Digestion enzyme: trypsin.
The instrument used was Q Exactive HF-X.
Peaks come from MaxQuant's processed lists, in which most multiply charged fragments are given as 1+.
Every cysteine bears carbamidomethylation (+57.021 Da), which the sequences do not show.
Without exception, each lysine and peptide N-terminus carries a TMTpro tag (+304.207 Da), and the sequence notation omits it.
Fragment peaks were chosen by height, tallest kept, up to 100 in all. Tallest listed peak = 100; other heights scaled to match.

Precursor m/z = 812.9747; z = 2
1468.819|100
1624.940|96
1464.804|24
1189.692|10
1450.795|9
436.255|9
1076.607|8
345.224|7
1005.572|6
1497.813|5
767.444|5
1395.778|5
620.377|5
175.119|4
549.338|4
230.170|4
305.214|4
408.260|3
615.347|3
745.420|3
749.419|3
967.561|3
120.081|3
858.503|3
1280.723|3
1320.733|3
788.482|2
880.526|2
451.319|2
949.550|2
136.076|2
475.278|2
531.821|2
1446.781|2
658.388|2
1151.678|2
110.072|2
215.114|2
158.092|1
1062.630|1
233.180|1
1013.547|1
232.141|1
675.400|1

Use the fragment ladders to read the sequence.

Precursor record: m/z 812.9747 | charge 2+ | neutral mass 1623.935 Da.

y-ion series, C-terminus onward, starting at 19.018 (water plus a proton):
y1 175.119: +156.101 = R
y2 232.141: +57.022 = G
y3 345.224: +113.083 = L/I
y? 658.388: +313.164 = a gap, not read here
y? 745.420: +87.032 = S
y? 858.503: +113.083 = L/I
y? 1005.572: +147.069 = F
y? 1076.607: +71.035 = A
y? 1189.692: +113.085 = L/I
From: last y ion; to: whole peptide (MH+); difference: 435.25 = M with the terminal +304.21

b series, read from the N-terminus, starting from a proton (1.007):
b1 436.255: +435.248 = M with the terminal +304.21
b2 549.338: +113.083 = L/I
b3 620.377: +71.039 = A
b4 767.444: +147.067 = F
b5 880.526: +113.082 = L/I
b6 967.561: +87.035 = S
b8 1151.678: +184.117 = a gap that may be A + L/I (this step gives no order)
b9 1280.723: +129.045 = E
Gap from the last b ion to MH+ - H2O: 326.21 = a gap, not read here

These singly charged ions give only part of the sequence: MLAFLS[gap 184.117]ELGR. I and L are not distinguished.

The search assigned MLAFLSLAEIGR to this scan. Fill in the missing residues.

Gap 184.117 -> LA (184.121)
Calculated mass 1623.934 Da; observed 1623.935 Da.

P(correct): 99%
Peak labels:
ion	m/z
Imm-F	120.081
y1-NH3	158.092
y1	175.119
y2-NH3	215.114
y2	232.141
intact tag	305.214
y3	345.224
a1	408.260
b1	436.255
b2	549.338
b3	620.377
y6	658.388
y7	745.420
b4	767.444
y8	858.503
b5	880.526
b6-H2O	949.550
b6	967.561
y9	1005.572
b7-H2O	1062.630
y10	1076.607
b8	1151.678
y11	1189.692
b9	1280.723
p	1624.940